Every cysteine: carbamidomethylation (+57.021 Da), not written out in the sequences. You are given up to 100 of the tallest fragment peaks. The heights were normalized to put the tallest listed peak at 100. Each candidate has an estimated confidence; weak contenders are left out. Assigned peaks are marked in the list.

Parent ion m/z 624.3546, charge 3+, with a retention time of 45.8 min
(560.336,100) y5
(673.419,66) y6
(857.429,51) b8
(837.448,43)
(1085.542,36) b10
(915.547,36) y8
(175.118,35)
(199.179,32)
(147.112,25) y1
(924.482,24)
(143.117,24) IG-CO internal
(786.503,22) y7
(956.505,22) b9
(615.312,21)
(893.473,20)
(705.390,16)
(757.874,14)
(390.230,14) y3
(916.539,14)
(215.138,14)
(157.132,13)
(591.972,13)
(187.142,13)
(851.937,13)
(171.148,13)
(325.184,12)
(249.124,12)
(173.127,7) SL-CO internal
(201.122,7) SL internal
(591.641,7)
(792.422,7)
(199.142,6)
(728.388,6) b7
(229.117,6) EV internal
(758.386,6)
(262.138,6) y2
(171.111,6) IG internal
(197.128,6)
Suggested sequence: GSLKVNEEVEIIGIKDK
Certainty: confident, 99%
Calculated monoisotopic mass: 1870.0411 Da
Bond coverage: 9 of 16
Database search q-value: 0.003
Order not shown by the fragments: G1-E7, G13-I14

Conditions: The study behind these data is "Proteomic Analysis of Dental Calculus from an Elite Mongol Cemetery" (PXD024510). Sample details: organism: Homo sapiens; material: dental calculus (archaeological); extract: SP3 protein extraction, trypsin digest. Digestion of the proteins employed trypsin. The spectra were recorded on Q Exactive.